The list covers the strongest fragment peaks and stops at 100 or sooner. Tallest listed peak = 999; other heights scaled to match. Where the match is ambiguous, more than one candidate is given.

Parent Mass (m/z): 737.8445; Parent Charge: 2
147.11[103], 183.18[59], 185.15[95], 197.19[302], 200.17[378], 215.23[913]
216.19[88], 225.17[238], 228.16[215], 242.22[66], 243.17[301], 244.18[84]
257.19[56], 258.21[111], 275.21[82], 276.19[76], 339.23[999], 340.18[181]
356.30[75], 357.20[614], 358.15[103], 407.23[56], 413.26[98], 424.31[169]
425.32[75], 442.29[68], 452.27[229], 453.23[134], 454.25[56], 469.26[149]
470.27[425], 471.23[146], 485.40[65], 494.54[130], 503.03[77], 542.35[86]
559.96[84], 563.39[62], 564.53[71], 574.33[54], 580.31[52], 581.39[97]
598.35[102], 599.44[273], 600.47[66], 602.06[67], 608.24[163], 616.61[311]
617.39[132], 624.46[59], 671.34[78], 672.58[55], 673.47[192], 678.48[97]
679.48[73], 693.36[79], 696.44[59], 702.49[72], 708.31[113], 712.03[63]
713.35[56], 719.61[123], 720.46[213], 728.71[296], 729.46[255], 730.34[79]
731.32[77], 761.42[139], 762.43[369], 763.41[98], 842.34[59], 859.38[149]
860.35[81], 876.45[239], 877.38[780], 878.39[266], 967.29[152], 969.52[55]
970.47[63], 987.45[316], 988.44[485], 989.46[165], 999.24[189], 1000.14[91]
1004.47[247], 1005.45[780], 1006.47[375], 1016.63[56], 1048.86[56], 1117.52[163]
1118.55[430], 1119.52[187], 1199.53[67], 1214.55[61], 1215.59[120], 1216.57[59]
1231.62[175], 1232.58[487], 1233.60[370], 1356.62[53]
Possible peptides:
1) EINLQDYEGHQ(+0.98)K - very likely
Mods: deamidation on Q11 | Mass error: +0.6 ppm | Share of listed intensity explained: 62% | Bonds covered: 10 of 11 | Observed mass: 1473.674 Da
Fragment annotation: y1 147.11; y2 276.19; y3 413.26; y5 599.44; y6 762.43; y7 877.38; y8 1005.45; y9 1118.55; y9++ 559.96; y10 1232.58; y11++ 673.47; b2 243.17; b3 357.20; b5 598.35; b6 713.35; b7 876.45; b10 1199.53; y2-H2O 258.21; y10-H2O 1214.55; y10-NH3 1215.59; b2-H2O 225.17; b3-H2O 339.23; b5-H2O 580.31; b6-NH3 696.44; b8-H2O 987.45; a2 215.23; a4 442.29; b4-H2O or y4-H2O 452.27; y4 or b4 470.27; b5-NH3 or y5-H2O 581.39; b7-NH3 or y7-H2O 859.38; b8-NH3 or y8-NH3 988.44; precursor-H2O++ 728.71; b3 M+1 358.15; y5 M+1 600.47; y6 M+1 763.41; y7 M+1 878.39; y8 M+1 1006.47; y9 M+1 1119.52; y10-NH3 M+1 1216.57; y10 M+1 1233.60

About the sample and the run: Sample conditions: material: plasma extracellular vesicles. The peptides result from digestion with trypsin. Tandem mass spectra were obtained on Orbitrap Fusion Lumos by means of HCD fragmentation. Fragment masses are of low resolution, good to about 0.5 m/z.